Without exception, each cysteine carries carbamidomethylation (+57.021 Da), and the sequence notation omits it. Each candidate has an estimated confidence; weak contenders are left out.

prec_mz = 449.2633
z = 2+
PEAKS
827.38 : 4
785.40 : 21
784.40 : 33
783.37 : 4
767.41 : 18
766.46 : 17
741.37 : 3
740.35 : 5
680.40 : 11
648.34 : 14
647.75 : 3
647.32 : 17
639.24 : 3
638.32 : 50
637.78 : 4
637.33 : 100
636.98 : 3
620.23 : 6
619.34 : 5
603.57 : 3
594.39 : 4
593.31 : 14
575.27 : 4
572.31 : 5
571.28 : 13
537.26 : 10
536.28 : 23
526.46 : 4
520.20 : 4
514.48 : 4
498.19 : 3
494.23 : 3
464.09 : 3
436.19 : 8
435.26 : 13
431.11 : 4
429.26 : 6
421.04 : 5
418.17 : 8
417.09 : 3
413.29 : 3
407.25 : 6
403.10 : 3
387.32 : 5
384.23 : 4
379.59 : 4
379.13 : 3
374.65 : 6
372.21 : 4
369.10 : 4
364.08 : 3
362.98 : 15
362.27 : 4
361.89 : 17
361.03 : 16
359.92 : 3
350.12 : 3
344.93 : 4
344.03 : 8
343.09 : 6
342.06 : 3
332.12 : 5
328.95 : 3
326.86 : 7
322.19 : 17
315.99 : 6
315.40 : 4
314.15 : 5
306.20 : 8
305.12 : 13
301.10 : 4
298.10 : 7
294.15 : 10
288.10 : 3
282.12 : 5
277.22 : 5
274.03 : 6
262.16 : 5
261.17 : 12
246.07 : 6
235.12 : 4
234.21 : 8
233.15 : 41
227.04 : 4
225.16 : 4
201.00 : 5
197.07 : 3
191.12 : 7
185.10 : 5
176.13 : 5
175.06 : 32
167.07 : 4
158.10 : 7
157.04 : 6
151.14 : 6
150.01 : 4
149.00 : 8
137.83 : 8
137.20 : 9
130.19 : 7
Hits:
1. LFTTLFR (prob. 99%)
Mods: none
Monoisotopic mass: 896.5120 Da
Mass error: +0.1 ppm
Matched intensity: 42%
Backbone bonds with an ion: 6 of 6
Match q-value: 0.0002
Protein match: Glutathione S-transferase-like (Tery_2639, Q111J0)
Protein's organism: Trichodesmium erythraeum
Measured neutral mass: 896.512 Da
Fragment annotation:
ion	m/z
y1	175.06
y2	322.19
y3	435.26
y4	536.28
y5	637.33
y6	784.40
b2	261.17
y1-H2O	157.04
y1-NH3	158.10
y2-NH3	305.12
y3-NH3	418.17
y5-H2O	619.34
y6-H2O	766.46
y6-NH3	767.41
a2	233.15
y4 M+1	537.26
y6 M+1	785.40

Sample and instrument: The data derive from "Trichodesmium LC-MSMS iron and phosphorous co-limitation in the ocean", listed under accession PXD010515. Origin (species): Trichodesmium erythraeum IMS101. Experimental condition: strain: IMS101. Digestion enzyme: trypsin. MS/MS acquired on Orbitrap Fusion. Fragment masses are of low resolution, good to about 0.5 m/z.